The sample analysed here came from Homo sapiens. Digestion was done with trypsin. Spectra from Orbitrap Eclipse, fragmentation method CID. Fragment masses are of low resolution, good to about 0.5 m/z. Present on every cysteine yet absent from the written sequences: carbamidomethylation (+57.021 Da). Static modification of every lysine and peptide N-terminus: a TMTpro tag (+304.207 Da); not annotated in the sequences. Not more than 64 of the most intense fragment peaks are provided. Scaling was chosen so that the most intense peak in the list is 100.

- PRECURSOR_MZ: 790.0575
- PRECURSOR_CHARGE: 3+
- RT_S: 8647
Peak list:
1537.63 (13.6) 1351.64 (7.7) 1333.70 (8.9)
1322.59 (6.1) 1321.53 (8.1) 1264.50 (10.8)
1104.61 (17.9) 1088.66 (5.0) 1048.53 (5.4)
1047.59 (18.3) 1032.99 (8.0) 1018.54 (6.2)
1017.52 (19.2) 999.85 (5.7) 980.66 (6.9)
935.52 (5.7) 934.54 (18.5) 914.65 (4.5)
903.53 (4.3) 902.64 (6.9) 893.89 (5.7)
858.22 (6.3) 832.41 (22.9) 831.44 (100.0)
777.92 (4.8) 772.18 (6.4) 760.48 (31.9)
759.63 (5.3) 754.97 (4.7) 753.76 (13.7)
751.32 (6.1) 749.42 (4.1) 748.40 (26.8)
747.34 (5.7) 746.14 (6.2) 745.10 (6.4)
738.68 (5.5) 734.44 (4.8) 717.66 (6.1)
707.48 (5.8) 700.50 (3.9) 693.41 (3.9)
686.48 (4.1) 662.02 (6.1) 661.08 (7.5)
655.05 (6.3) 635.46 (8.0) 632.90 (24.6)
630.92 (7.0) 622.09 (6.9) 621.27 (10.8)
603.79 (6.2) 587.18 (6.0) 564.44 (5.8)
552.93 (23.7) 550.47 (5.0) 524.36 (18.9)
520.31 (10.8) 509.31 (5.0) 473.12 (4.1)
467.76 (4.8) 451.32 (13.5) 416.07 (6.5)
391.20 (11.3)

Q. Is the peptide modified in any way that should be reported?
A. No, none.

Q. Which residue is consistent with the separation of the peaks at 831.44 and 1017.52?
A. Peak-to-peak difference 186.08; matches tryptophan (W), residue mass 186.08.

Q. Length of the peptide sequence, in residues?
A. The peptide has 18 residues.

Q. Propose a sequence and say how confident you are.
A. CGIIGEIGCSWPLTESER, probability 0.99

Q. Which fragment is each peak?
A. y7 (831.44), b11-H2O(2+) (760.48), b4 (748.40), y10(2+) or b9(2+) (632.90), y9(2+) (552.93), y7 13C (832.41), y8 (1017.52), b7(2+) (524.36), b6 (934.54), b7 (1047.59), b8 or y9 (1104.61), b11 (1537.63), y3 (391.20), y4 (520.31), y10 (1264.50), y5 (621.27), b10-H2O (1333.70), y11 (1321.53), b16(2+) (1032.99), b3 (635.46), b10 (1351.64), b15-H2O(2+) (980.66), y8 13C (1018.54), y11 13C (1322.59), b6 13C (935.52), b7 13C (1048.53), y8(2+) (509.31), b17-H2O(2+) (1088.66), y6 (734.44), b4 13C (749.42)

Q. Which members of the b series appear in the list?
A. b3, b4, b6, b7, b10, b11 and b16.